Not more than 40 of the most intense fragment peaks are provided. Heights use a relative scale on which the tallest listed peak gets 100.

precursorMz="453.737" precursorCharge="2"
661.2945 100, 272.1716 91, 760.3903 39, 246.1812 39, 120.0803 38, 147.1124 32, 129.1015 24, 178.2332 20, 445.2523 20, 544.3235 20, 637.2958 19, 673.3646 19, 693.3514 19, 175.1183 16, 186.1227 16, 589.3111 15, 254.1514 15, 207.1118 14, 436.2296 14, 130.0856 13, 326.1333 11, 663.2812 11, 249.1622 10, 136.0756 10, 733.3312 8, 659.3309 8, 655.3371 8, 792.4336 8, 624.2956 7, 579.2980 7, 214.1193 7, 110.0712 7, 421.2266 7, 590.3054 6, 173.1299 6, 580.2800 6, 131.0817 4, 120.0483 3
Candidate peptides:
1. NVNPVDVK plus a sodium ion in place of a proton (+21.982 Da), site not determined, strong
Source protein: Photosystem I reaction center subunit II (psaD, M9PRS0)
Ions assigned:
661.2945 100 = b6, 272.1716 91 = ?, 760.3903 39 = ?, 246.1812 39 = y2, 120.0803 38 = ?, 147.1124 32 = y1, 129.1015 24 = y1-H2O, 178.2332 20 = ?, 445.2523 20 = ?, 544.3235 20 = ?, 637.2958 19 = ?, 673.3646 19 = ?, 693.3514 19 = y6, 175.1183 16 = ?, 186.1227 16 = a2, 589.3111 15 = ?, 254.1514 15 = ?, 207.1118 14 = ?, 436.2296 14 = ?, 130.0856 13 = y1-NH3, 326.1333 11 = ?, 663.2812 11 = ?, 249.1622 10 = ?, 136.0756 10 = ?, 733.3312 8 = ?, 659.3309 8 = ?, 655.3371 8 = ?, 792.4336 8 = y7, 624.2956 7 = ?, 579.2980 7 = ?, 214.1193 7 = b2, 110.0712 7 = ?, 421.2266 7 = ?, 590.3054 6 = ?, 173.1299 6 = ?, 580.2800 6 = ?, 131.0817 4 = ?, 120.0483 3 = ?

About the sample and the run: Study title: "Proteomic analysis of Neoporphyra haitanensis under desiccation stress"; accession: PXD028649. The sample under study is from Pyropia haitanensis. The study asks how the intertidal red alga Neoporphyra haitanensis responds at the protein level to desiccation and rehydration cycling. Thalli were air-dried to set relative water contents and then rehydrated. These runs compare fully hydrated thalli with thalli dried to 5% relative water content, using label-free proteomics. Recorded for this sample: material: thalli; treatment: desiccation to 5% relative water content. The sample was digested using trypsin. MS/MS on Orbitrap Fusion Lumos, fragmentation by HCD.